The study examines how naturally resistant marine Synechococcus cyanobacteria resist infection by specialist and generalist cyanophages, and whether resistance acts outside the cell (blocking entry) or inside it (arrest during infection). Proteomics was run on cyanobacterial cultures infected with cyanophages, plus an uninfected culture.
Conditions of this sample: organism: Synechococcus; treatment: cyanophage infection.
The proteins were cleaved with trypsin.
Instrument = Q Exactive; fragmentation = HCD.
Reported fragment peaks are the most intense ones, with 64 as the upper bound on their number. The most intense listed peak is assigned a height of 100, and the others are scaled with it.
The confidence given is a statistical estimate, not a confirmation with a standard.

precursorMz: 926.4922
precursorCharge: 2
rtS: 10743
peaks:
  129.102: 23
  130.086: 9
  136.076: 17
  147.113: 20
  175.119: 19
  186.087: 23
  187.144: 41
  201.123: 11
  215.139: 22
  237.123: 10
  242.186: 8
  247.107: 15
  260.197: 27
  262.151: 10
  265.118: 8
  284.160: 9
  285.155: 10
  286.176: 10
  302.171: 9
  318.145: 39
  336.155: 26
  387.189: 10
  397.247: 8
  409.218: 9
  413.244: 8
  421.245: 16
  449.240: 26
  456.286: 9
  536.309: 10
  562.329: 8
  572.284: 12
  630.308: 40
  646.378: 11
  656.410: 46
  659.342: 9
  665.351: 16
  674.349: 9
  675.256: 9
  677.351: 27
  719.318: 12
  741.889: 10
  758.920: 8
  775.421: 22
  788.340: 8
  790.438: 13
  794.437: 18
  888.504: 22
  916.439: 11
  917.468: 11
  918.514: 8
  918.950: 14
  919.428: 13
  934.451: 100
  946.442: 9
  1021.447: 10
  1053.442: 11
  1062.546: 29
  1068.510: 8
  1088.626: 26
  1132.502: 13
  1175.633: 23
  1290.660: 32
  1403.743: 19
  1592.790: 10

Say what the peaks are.
147.113 y1, 260.197 y2, 536.309 y4, 665.351 y5, 934.451 y8, 1062.546 y9, 1175.633 y10, 1290.660 y11, 1403.743 y12, 758.920 y13^2, 794.437 y14^2, 265.118 b2, 336.155 b3, 449.240 b4, 562.329 b5, 677.351 b6, 790.438 b7, 1592.790 b14, 129.102 y1-H2O, 130.086 y1-NH3, 242.186 y2-H2O, 916.439 y8-H2O, 247.107 b2-H2O, 318.145 b3-H2O, 659.342 b6-H2O, 237.123 a2, 421.245 a4, 286.176 internal TAL, 413.244 internal ALLD, 675.256 internal PGDEFE, 136.076 immonium Y

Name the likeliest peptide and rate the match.
* YTALLDLKPGDEFEIK | almost certain